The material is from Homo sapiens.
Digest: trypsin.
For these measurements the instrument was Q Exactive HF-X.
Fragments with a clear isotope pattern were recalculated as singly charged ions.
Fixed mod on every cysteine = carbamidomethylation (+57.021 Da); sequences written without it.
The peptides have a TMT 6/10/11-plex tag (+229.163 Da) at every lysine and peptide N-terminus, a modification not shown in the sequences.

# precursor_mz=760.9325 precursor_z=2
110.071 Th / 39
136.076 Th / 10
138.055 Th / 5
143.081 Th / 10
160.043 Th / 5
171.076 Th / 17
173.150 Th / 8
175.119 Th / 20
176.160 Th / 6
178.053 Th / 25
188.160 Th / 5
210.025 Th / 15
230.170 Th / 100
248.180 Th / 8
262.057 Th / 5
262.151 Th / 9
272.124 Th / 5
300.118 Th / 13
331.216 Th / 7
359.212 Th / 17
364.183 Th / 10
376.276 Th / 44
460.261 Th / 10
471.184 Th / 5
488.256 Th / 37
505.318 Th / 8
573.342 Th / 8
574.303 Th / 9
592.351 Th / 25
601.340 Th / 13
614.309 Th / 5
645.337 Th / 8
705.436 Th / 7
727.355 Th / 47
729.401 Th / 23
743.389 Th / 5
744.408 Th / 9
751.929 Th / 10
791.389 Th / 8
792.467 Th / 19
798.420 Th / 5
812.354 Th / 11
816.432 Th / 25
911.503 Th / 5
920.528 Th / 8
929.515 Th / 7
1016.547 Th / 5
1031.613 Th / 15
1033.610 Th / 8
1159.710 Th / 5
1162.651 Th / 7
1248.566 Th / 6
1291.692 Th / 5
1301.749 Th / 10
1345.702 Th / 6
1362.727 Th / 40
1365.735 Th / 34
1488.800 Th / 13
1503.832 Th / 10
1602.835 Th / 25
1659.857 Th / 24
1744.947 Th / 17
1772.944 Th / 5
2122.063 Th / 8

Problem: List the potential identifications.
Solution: {"EEIQSISEK": 0.99}

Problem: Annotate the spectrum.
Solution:
cleaved tag 230.170
a1+ 331.216
b1+ 359.212
y1+ 376.276
a2+ 460.261
b2+ 488.256
y2+ 505.318
a3+ 573.342
y3+ 592.351
b3+ 601.340
y4+ 705.436
b4+ 729.401
parent-H2O++ 751.929
y5+ 792.467
b5-H2O+ 798.420
b5+ 816.432
b6-H2O+ 911.503
y6+ 920.528
b6+ 929.515
b7+ 1016.547
y7+ 1033.610
y8+ 1162.651